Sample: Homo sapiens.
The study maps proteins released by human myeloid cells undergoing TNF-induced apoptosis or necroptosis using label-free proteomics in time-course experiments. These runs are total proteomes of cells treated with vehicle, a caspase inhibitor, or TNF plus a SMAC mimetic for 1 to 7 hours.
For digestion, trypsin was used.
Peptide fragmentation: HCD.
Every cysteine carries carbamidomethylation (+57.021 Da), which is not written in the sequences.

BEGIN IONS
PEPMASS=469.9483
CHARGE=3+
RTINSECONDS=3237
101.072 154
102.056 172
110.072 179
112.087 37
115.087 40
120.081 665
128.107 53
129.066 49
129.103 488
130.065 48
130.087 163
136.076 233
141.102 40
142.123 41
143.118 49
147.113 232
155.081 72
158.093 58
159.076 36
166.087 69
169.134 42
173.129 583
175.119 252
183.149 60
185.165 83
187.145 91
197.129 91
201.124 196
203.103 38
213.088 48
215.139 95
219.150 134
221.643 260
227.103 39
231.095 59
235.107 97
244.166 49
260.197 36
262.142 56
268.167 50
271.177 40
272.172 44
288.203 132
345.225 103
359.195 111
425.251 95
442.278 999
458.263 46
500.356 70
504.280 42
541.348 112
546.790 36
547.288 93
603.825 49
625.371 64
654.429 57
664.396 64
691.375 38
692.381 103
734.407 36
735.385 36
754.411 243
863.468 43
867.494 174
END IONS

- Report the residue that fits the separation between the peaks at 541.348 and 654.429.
  Peak-to-peak difference 113.081; matches leucine or isoleucine (L/I), residue mass 113.084.

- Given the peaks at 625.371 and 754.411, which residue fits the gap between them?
  Spacing 129.040 -> glutamate (E), residue mass 129.043.

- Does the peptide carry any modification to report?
  None.

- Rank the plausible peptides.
  KPLGTQELVPGLR
Confidence in the match: 99%
Alternative assignments: n/a

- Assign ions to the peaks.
  101.072 -> Q immonium, 102.056 -> E immonium, 112.087 -> R-NH3 immonium, 158.093 -> y1-NH3, 175.119 -> y1, 221.643 -> y4 2+, 268.167 -> internal PLG, 271.177 -> y5 2+, 288.203 -> y2, 345.225 -> y3, 425.251 -> y4-NH3, 442.278 -> y4, 541.348 -> y5, 625.371 -> b6, 654.429 -> y6, 754.411 -> b7, 867.494 -> b8

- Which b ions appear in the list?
  b6, b7 and b8.

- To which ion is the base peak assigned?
  The peak at m/z 442.278 is y4: the last 4 residues (PGLR), charge 1+.